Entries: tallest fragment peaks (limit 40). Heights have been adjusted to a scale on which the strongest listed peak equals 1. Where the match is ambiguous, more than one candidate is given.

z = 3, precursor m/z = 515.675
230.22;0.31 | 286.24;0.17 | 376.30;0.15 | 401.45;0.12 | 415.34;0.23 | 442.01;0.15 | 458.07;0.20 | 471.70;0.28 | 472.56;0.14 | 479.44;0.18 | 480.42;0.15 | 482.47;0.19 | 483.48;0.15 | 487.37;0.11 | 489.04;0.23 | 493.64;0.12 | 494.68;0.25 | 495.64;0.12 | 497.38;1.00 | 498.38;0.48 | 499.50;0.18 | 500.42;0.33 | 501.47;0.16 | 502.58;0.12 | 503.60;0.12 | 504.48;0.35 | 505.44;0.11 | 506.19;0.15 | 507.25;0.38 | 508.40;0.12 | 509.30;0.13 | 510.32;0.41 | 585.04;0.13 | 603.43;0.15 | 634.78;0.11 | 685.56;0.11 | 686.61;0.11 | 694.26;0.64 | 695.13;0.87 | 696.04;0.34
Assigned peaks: 376.30 [y1]; 415.34 [b3^2]; 487.37 [y2-NH3]; 504.48 [y2]; 505.44 [y2 M+1]; 603.43 [y3]
ID: (tmt)-K(tmt)NQLVQK(tmt)
Confidence: confident
Calculated monoisotopic mass: 1544.0018 Da
Explained intensity: 11%
From protein: PR domain zinc finger protein 2 (PRDM2, Q13029)
Location: 1425-1431
Neutral mass: 1544.003 Da
Order not shown by the fragments: K1-Q3

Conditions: The specimen is from Homo sapiens. The proteins were cleaved with trypsin. Instrument = Orbitrap Fusion; fragmentation = CID. The fragment scans are low resolution (about ±0.5 m/z).